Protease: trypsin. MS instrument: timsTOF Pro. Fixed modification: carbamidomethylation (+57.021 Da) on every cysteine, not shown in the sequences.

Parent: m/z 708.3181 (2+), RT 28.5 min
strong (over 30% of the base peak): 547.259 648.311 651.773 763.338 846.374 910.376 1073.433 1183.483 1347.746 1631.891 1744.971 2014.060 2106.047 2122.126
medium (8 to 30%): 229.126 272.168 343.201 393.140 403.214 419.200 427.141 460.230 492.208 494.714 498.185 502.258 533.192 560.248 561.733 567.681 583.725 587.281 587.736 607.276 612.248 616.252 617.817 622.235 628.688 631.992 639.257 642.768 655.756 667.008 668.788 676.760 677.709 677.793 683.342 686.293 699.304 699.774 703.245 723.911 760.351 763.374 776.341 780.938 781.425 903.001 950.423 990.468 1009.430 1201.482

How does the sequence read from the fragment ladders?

The precursor ion (m/z 708.3181, charge 2+) has a neutral mass of 1414.622 Da.

The y-ion series, read from the C-terminus, with a start of 19.018 (water plus a proton):
y2 272.168: +253.150 = a gap that may be P + R (this step gives no order)
y3 403.214: +131.046 = M
y4 460.230: +57.016 = G
y5 547.259: +87.029 = S
y6 648.311: +101.052 = T
y7 763.338: +115.027 = D
y8 910.376: +147.038 = M(+15.99)
y9 1073.433: +163.057 = Y
y10 1201.482: +128.049 = Q
MH+ minus the last y ion: 214.15 = a gap that may be L/I + T (this step gives no order)

These singly charged ions give only part of the sequence: <gap 214.15>QYM(+15.99)DTSGM<gap 253.150>.

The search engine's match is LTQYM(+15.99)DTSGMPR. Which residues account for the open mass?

The gap of 214.15 is LT, calculated 214.132.
The gap of 253.150 is PR, calculated 253.154.
Peptide mass: 1414.622 Da (calculated).

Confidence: confident
Ion assignments: y2+ at 272.168 | y3+ at 403.214 | y4+ at 460.230 | y5+ at 547.259 | y6+ at 648.311 | y7+ at 763.338 | y8+ at 910.376 | y9+ at 1073.433 | y10+ at 1201.482 | y11++ at 651.773 | b3+ at 343.201 | y8-CH4SO+ at 846.374 | y9-CH4SO+ at 1009.430 | y10-H2O+ at 1183.483 | y11-H2O++ at 642.768 | precursor-H2O++ at 699.304